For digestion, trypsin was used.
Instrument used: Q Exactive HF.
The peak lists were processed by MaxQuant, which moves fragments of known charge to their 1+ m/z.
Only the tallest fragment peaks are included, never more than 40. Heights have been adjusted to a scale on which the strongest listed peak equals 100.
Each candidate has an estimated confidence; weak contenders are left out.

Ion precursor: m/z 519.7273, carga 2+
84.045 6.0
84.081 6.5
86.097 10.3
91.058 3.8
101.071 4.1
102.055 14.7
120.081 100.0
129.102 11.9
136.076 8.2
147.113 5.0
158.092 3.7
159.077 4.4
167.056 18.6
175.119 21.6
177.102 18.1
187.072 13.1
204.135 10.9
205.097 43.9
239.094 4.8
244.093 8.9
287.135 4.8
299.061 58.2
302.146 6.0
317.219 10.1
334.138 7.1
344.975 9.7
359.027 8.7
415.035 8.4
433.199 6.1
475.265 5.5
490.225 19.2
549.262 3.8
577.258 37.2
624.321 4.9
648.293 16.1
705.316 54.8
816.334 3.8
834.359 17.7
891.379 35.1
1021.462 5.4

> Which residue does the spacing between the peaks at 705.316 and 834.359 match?
Peak-to-peak difference 129.043; matches glutamate (E), residue mass 129.043.

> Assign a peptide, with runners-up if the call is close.
FGEGASGEER (very high)

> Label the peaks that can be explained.
120.08 is Imm-F | 705.32 is y(7) | 205.10 is b(2) | 577.26 is y(5) | 891.38 is y(9) | 175.12 is y(1) | 490.23 is y(4) | 177.10 is a(2) | 834.36 is y(8) | 648.29 is y(6) | 102.06 is Imm-E | 187.07 is GE internal | 244.09 is GEG internal | 334.14 is b(3) | 433.20 is y(3) | 84.05 is Imm-E-H2O | 287.14 is y(2)-NH3 | 159.08 is AS internal | 158.09 is y(1)-NH3

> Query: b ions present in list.
b2 and b3.